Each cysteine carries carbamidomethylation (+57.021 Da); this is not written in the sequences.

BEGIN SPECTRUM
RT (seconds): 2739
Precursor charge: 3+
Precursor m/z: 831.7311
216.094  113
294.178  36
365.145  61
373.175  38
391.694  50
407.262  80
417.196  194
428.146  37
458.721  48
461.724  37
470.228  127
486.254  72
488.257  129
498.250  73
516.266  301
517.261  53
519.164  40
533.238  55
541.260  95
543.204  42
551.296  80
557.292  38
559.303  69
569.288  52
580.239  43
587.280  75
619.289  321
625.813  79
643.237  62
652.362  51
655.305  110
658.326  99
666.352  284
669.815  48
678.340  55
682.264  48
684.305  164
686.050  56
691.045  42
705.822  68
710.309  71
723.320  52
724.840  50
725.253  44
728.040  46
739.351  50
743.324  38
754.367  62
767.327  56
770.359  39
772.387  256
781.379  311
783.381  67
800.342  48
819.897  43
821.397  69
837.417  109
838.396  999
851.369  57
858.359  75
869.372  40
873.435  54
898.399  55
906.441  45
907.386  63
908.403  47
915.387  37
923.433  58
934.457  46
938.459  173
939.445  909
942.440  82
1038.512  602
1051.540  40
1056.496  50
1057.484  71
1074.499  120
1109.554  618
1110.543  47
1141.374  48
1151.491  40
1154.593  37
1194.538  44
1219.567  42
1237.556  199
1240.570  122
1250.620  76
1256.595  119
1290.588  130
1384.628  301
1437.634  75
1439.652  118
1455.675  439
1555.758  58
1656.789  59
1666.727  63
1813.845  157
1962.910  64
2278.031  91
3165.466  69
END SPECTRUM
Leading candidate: VTTDVAANTSNYFAVTGDN(+0.98)GSLFK
Est. probability: 95%
PTMs: deamidation on N19
Chemical formula: C109H165N27O40
Monoisotopic mass: 2492.1707 Da
Bonds covered: 14 of 23
Matched peaks: 838.396 is y8 | 939.445 is y9 | 1109.554 is y11 | 1038.512 is y10 | 1455.675 is b14 | 781.379 is y7 | 1384.628 is b13 | 516.266 is b5 | 666.352 is y6 | 772.387 is b8 | 1237.556 is b12 | 417.196 is b4 | 470.228 is y9++ | 1074.499 is b11 | 1256.595 is y12 | 942.440 is b10-H2O | 407.262 is y3 | 498.250 is b5-H2O | 1057.484 is b11-NH3 | 754.367 is b8-H2O | 365.145 is internal SNY | 873.435 is b9 | 569.288 is b6-H2O | 1056.496 is b11-H2O | 1219.567 is b12-H2O | 373.175 is internal VTGD | 294.178 is y2

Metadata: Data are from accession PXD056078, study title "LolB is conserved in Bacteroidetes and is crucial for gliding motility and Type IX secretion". In terms of species, the sample is from Flavobacterium johnsoniae. The proteins had been digested by trypsin. These spectra were measured on timsTOF Pro.